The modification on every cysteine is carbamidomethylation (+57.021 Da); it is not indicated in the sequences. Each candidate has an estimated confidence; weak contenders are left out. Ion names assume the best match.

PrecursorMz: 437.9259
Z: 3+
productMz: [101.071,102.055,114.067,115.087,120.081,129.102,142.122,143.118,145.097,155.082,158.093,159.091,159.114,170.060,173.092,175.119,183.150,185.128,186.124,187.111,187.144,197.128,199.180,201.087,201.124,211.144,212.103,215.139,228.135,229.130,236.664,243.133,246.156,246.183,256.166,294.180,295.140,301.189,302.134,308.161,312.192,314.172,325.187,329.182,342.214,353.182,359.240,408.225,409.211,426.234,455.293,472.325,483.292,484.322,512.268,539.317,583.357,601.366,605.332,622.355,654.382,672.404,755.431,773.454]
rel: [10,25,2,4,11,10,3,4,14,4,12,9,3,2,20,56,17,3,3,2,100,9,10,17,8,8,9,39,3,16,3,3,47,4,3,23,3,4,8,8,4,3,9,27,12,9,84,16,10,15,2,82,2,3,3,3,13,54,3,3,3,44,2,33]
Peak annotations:
175.12,y_1 +R
246.16,y_2 +A
359.24,y_3 +I
472.33,y_4 +I
236.66,y_4++
601.37,y_5 +E
301.19,y_5++
672.40,y_6 +A
773.45,y_7 +T
215.14,b_2 +TL
329.18,b_3 +N
426.23,b_4 +P
539.32,b_5 +L
158.09,y_1-NH3
229.13,y_2-NH3
342.21,y_3-NH3
455.29,y_4-NH3
583.36,y_5-H2O
483.29,y_9-H2O++
197.13,b_2-H2O
408.23,b_4-H2O
409.21,b_4-NH3
622.36,b_6-H2O
187.14,a_2
145.10,int. TA-CO
155.08,int. TA-H2O
173.09,int. TA
183.15,int. PL-CO
185.13,int. IA
201.09,int. AE
211.14,int. PL
212.10,int. NP
228.14,int. LN
243.13,int. EI
294.18,int. PLT-H2O
302.13,int. TAE
312.19,int. PLT
314.17,int. AEI
325.19,int. LNP
512.27,int. PLTAE
102.06,E immonium
Likeliest peptide: TLNPLTAEIIAR, probability 99%
Modified residues: none
Monoisotopic mass: 1310.7558 Da
Precursor error: +0.1 ppm
Matched intensity: 88%
Taxon: Verticillium dahliae
Neutral mass: 1310.756 Da

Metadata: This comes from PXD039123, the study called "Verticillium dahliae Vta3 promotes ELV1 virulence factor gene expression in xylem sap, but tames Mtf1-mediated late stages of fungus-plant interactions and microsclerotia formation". The sample analysed here came from Verticillium dahliae JR2. The study examines how the transcription factor Vta3 of the tomato wilt fungus Verticillium dahliae controls virulence genes and the regulator Mtf1. For proteomics, GFP-Trap pull-downs from the wild type, a free-GFP strain and a Vta3-GFP strain tested whether Mtf1 co-purifies with Vta3. Experimental condition: strain: JR2; material: mycelium; medium: potato dextrose medium; time: 5 days growth; extract: GFP-Trap pull-down eluate. Protease: trypsin. Instrument for these spectra: Q Exactive HF. Charge deconvolution was applied to those fragments whose charge was readable.